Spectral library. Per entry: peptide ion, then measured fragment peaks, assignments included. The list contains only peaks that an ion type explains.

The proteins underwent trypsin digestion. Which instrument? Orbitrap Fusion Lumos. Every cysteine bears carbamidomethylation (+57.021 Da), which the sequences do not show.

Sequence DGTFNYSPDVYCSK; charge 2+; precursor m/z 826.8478
ion 868.384: 100 <y7>
ion 955.416: 74 <y8>
ion 557.238: 52 <y4>
ion 394.175: 50 <y3>
ion 120.081: 40 <imm F>
ion 656.304: 28 <y5>
ion 256.092: 28 <b3-H2O>
ion 274.103: 27 <b3>
ion 129.102: 23 <y1-H2O>
ion 1118.478: 23 <y9>
ion 1232.519: 22 <y10>
ion 234.144: 17 <y2>
ion 312.156: 16 <internal PDV>
ion 262.118: 16 <internal FN>
ion 136.075: 11 <imm Y>
ion 213.086: 10 <internal PD>
ion 403.162: 9 <b4-H2O>
ion 399.185: 9 <internal SPDV>
ion 518.188: 8 <b5-NH3>
ion 147.112: 8 <y1>
ion 246.108: 8 <a3>
ion 635.245: 8 <internal PDVYC>
ion 475.216: 6 <internal PDVY>
ion 771.333: 6 <y6>
ion 300.119: 6 <internal SPD>
ion 173.055: 5 <b2>
ion 324.100: 5 <internal YC>
ion 377.147: 4 <y3-NH3>
Match confidence: almost certain, 99%

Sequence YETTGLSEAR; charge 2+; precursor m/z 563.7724
ion 834.430: 100 <y8>
ion 265.118: 65 <a2>
ion 136.076: 62 <imm Y>
ion 632.335: 49 <y6>
ion 733.383: 40 <y7>
ion 293.113: 38 <b2>
ion 462.230: 23 <y4>
ion 963.473: 17 <y9>
ion 246.156: 14 <y2>
ion 575.314: 11 <y5>
ion 816.418: 10 <y8-H2O>
ion 945.463: 9 <y9-H2O>
ion 175.118: 8 <y1>
ion 394.160: 5 <b3>
ion 185.092: 4 <internal TT-H2O>
ion 376.150: 4 <b3-H2O>
ion 375.198: 4 <y3>
ion 203.103: 3 <internal TT>
ion 102.055: 2 <imm E>
ion 242.113: 2 <internal TTG-H2O>
ion 477.197: 2 <b4-H2O>
ion 445.204: 2 <y4-NH3>
ion 158.092: 2 <y1-NH3>
ion 175.106: 2 <internal TT-CO>
ion 213.087: 2 <internal ET-H2O>
ion 715.374: 2 <y7-H2O>
ion 229.130: 2 <y2-NH3>
ion 615.309: 2 <y6-NH3>
ion 716.362: 1 <y7-NH3>
ion 260.123: 1 <internal TTG>
ion 231.097: 1 <internal ET>
Match confidence: almost certain, 99%

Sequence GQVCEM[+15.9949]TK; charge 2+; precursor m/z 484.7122
ion 186.087: 100 <b2>
ion 684.267: 69 <y5>
ion 783.334: 68 <y6>
ion 719.337: 62 <y6-CH4SO>
ion 620.269: 53 <y5-CH4SO>
ion 129.102: 51 <y1-H2O>
ion 169.060: 48 <b2-NH3>
ion 395.195: 20 <y3>
ion 524.235: 20 <y4>
ion 437.116: 19 <internal CEM[+15.9949]>
Match confidence: almost certain, 99%

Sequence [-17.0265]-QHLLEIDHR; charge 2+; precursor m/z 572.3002
ion 249.098: 100 <b2>
ion 312.177: 99 <y2>
ion 362.182: 75 <b3>
ion 782.415: 53 <y6>
ion 669.329: 41 <y5>
ion 895.497: 34 <y7>
ion 221.103: 23 <a2>
ion 175.119: 22 <y1>
ion 540.287: 20 <y4>
ion 604.308: 19 <b5>
ion 475.268: 17 <b4>
ion 427.204: 10 <y3>
ion 447.270: 9 <a4>
ion 110.071: 8 <imm H>
ion 334.186: 8 <a3>
ion 651.314: 7 <y5-H2O>
ion 832.416: 4 <b7>
ion 576.312: 4 <a5>
ion 294.167: 3 <y2-H2O>
ion 201.123: 3 <internal ID-CO>
ion 764.407: 2 <y6-H2O>
ion 229.117: 2 <internal ID>
ion 295.149: 2 <y2-NH3>
ion 457.255: 2 <b4-H2O>
Match confidence: almost certain, 99%